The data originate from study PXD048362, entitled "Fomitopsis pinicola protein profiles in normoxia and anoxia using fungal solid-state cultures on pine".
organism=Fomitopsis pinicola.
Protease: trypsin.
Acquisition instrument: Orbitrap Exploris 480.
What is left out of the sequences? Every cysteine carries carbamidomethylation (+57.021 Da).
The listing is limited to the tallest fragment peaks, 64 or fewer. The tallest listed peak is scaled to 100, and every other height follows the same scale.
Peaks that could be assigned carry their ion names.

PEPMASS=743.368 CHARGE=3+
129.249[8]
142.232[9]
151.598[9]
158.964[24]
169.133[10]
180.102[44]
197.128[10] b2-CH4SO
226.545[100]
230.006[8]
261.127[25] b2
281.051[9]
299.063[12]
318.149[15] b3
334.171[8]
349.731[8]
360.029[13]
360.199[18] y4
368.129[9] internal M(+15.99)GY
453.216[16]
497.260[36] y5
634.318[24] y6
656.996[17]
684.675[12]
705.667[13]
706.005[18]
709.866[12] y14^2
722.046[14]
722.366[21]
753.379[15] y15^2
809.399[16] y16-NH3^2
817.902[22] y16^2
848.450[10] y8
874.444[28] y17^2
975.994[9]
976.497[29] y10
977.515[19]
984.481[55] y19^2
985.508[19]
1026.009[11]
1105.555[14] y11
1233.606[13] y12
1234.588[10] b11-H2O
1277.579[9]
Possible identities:
- IM(+15.99)GYIESGKQEGATLHHGGAR (very high, 99%)
PTMs: oxidation on M2; Chemical formula: C94H150N30O31S; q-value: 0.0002; Source protein: Aldehyde dehydrogenase domain-containing protein (FOMPIDRAFT_1131909, S8DX43); Residues: 352-372; Residues the ladder does not order: I1-M2, G8-K9, G12-A13, T14-L15, G18-R21